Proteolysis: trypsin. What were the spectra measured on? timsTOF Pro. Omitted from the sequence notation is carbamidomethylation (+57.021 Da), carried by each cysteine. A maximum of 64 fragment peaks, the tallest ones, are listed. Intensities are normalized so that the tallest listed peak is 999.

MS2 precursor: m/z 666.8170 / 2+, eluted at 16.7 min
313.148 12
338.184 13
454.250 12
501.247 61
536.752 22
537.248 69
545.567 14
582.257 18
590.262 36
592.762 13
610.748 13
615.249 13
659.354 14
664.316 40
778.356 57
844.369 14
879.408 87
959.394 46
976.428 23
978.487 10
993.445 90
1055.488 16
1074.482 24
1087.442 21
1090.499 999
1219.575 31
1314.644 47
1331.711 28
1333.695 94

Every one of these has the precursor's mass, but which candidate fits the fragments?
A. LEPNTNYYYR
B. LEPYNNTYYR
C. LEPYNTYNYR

LEPNTNYYYR, choice A. The counts of b and y ions that match are 7 for A, 4 for B and 3 for C.

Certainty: very strong
Matched peaks: 338.184 y2, 501.247 y3, 536.752 y8-H2O++, 537.248 y8-NH3++, 590.262 internal PNTNY, 664.316 y4, 778.356 y5, 879.408 y6, 976.428 y7-NH3, 993.445 y7, 1090.499 y8